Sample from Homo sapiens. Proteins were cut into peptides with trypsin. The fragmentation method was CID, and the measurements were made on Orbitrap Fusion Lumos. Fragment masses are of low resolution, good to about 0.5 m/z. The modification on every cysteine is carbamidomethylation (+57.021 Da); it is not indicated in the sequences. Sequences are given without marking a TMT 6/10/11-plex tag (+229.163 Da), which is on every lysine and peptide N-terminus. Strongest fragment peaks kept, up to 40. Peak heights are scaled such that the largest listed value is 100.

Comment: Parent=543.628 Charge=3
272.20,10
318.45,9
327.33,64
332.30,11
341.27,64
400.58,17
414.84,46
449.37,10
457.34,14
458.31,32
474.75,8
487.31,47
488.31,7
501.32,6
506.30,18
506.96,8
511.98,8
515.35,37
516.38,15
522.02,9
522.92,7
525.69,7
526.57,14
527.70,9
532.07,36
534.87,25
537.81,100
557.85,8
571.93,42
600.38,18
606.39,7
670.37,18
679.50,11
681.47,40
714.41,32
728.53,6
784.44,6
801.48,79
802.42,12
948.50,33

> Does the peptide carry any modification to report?
No modification to report.

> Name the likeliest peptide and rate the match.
{"LNSHFSNLSQPR": 0.99}

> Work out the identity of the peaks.
- 537.81: precursor-H2O+++
- 801.48: y7
- 341.27: b4++
- 487.31: y4
- 414.84: b5++
- 571.93: b8++
- 681.47: b4
- 515.35: b7++
- 948.50: y8
- 458.31: b6++
- 714.41: y6
- 600.38: y5
- 670.37: b10-H2O++
- 506.30: b7-H2O++
- 457.34: b2
- 802.42: y7 M+1
- 679.50: b10++
- 272.20: y2
- 449.37: b6-H2O++
- 474.75: y8++
- 488.31: y4 M+1
- 606.39: b9-H2O++
- 784.44: y7-NH3

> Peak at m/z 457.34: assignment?
At m/z 457.34: b2, corresponding to the first 2 residues (LN), charge 1+.

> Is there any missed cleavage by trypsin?
No, none.